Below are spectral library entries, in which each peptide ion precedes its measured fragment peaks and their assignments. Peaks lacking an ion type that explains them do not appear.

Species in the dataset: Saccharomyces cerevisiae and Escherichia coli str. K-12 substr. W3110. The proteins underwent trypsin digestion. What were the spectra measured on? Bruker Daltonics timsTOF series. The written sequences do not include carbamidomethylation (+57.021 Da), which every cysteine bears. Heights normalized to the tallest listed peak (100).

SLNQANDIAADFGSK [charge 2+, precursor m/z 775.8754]
#1 {315.164, 19} (b3)
#2 {438.233, 19} (y4)
#3 {443.226, 25} (b4)
#4 {497.236, 7} (b5-NH3)
#5 {514.261, 9} (b5)
#6 {519.239, 6} (y10++)
#7 {553.260, 9} (y5)
#8 {624.293, 27} (y6)
#9 {695.340, 66} (y7)
#10 {808.421, 40} (y8)
#11 {923.443, 35} (y9)
#12 {1019.485, 11} (y10-H2O)
#13 {1037.487, 94} (y10)
#14 {1108.526, 100} (y11)
#15 {1218.565, 21} (y12-H2O)
#16 {1236.592, 11} (y12)
#17 {1333.597, 17} (y13-NH3)
#18 {1350.624, 59} (y13)
Conf.: 99%

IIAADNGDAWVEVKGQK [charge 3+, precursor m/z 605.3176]
#1 {199.180, 17} (a2)
#2 {287.096, 16} (internal DNG)
#3 {460.288, 20} (y4)
#4 {559.357, 45} (y5)
#5 {599.312, 16} (p-H2O+++)
#6 {670.384, 22} (y6-H2O)
#7 {688.398, 88} (y6)
#8 {758.872, 17} (y14++)
#9 {787.464, 63} (y7)
#10 {841.411, 12} (b9)
#11 {973.541, 100} (y8)
#12 {1044.580, 33} (y9)
#13 {1330.663, 18} (y12)
#14 {1498.726, 13} (y14-H2O)
#15 {1569.744, 29} (y15-H2O)
#16 {1587.750, 45} (y15)
Conf.: 99%